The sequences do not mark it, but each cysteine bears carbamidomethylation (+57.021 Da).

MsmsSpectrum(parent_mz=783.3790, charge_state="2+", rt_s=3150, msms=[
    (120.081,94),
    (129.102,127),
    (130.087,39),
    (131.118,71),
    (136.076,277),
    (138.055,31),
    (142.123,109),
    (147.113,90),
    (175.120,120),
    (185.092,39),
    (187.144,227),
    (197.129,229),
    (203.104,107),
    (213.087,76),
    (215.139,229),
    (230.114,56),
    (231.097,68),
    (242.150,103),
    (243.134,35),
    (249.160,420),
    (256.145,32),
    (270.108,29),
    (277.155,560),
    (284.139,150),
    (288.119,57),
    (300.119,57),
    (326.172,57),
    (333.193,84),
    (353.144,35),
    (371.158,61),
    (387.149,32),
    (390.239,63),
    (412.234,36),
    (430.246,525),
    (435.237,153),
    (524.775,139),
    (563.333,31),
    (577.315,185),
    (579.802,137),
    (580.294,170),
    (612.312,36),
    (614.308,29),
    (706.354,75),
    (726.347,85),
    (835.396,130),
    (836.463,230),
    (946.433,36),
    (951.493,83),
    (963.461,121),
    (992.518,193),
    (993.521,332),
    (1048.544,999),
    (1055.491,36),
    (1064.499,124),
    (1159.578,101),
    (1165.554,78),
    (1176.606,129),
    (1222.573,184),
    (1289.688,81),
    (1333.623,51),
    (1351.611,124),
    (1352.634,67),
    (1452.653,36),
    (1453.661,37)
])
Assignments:
147.113 y1
333.193 y2
430.246 y3
577.315 y4
706.354 y5
835.396 y6
963.461 y7
1064.499 y8
1165.554 y9
1222.573 y10
1351.611 y11
1452.653 y12
215.139 b2
129.102 y1-H2O
130.087 y1-NH3
412.234 y3-H2O
946.433 y7-NH3
197.129 b2-H2O
326.172 b3-H2O
187.144 a2
270.108 TEG-H2O internal
288.119 TEG internal
387.149 QEE internal
120.081 Imm-F
1453.661 y12 M+1
Possible sequences:
* ITEGTTQEEFPWK [confident]
PTMs: none | Elemental formula: C71H104N16O24 | Error: +1.6 ppm | Intensity explained: 35% | Cleavages seen: 12 of 12 | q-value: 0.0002 | From protein: Versican core protein (VCAN, P13611) | Organism: Homo sapiens | Stretches of unproven order: none

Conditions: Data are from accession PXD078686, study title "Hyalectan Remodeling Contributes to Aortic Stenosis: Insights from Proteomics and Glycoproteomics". Organism of origin: Homo sapiens. Recorded for this sample: material: aortic valve leaflet; extract: 4 M guanidine hydrochloride extract (core matrisome), deglycosylated. Protein digestion was performed with trypsin. Fragmentation: HCD; instrument: Q Exactive HF.